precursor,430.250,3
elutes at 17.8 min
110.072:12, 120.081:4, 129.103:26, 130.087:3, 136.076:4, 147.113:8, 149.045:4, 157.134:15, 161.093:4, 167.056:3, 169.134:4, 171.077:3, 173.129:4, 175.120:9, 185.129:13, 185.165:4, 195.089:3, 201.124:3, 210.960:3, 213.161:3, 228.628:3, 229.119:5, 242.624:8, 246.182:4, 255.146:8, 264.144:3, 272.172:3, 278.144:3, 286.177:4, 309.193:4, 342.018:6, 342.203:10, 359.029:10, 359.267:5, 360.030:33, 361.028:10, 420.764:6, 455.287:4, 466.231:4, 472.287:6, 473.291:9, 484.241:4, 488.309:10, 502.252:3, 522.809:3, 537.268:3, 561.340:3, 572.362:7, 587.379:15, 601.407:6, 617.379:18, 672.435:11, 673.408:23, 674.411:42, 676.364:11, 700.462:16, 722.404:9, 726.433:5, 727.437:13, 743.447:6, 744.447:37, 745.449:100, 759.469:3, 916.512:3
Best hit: LSATESIVEIVK
Estimated confidence: strong, 90%
Modified residues: none | Molecular formula: C57H101N13O20 | Bond coverage: 8 of 11 | Protein match: Eukaryotic translation initiation factor 4 gamma 3 (EIF4G3, O43432) | Position in protein: 366-377 | Precursor neutral mass: 1287.728 Da | Order taken from the database: L1-S2, A3-E5
Fragment ions:
110.072:12 (none), 120.081:4 (none), 129.103:26 (y1-H2O), 130.087:3 (y1-NH3), 136.076:4 (none), 147.113:8 (y1), 149.045:4 (none), 157.134:15 (none), 161.093:4 (none), 167.056:3 (none), 169.134:4 (none), 171.077:3 (none), 173.129:4 (a2), 175.120:9 (none), 185.129:13 (none), 185.165:4 (none), 195.089:3 (none), 201.124:3 (b2), 210.960:3 (none), 213.161:3 (none), 228.628:3 (none), 229.119:5 (none), 242.624:8 (none), 246.182:4 (y2), 255.146:8 (none), 264.144:3 (none), 272.172:3 (none), 278.144:3 (none), 286.177:4 (none), 309.193:4 (none), 342.018:6 (none), 342.203:10 (none), 359.029:10 (none), 359.267:5 (y3), 360.030:33 (none), 361.028:10 (none), 420.764:6 (none), 455.287:4 (none), 466.231:4 (none), 472.287:6 (none), 473.291:9 (none), 484.241:4 (b5-H2O), 488.309:10 (y4), 502.252:3 (b5), 522.809:3 (none), 537.268:3 (none), 561.340:3 (none), 572.362:7 (none), 587.379:15 (y5), 601.407:6 (none), 617.379:18 (none), 672.435:11 (none), 673.408:23 (none), 674.411:42 (none), 676.364:11 (none), 700.462:16 (y6), 722.404:9 (none), 726.433:5 (none), 727.437:13 (none), 743.447:6 (none), 744.447:37 (none), 745.449:100 (none), 759.469:3 (none), 916.512:3 (none)

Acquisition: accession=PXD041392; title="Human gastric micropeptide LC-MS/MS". Derived from Homo sapiens. Digestion protease: trypsin. These spectra were measured on Orbitrap Fusion Lumos.